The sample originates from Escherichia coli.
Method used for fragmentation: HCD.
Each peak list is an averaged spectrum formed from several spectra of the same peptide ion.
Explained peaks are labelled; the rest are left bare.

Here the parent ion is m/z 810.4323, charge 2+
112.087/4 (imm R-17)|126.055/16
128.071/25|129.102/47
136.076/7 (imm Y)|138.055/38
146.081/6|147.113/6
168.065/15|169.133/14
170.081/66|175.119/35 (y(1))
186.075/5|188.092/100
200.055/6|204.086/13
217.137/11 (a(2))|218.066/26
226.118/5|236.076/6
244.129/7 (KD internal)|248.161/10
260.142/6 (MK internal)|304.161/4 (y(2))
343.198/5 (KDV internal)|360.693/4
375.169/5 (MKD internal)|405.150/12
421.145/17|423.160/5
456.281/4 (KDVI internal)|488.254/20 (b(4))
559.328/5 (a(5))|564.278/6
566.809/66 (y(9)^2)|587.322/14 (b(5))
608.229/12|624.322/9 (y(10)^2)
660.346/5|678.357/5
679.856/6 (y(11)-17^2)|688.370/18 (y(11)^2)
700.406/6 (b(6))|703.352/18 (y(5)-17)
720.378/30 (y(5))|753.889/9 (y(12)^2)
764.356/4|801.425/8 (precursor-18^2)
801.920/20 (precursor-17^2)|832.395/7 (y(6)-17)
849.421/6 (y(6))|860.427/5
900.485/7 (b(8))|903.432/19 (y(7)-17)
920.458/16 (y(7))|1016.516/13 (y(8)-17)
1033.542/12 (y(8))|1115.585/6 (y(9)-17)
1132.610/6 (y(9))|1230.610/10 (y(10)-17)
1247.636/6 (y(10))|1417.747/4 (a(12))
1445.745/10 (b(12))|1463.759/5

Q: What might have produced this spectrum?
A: LMKDVIAEPYRER (prob. 0.99)

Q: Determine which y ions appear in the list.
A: y1, y2, y5, y6, y7, y8, y9, y10, y11 and y12.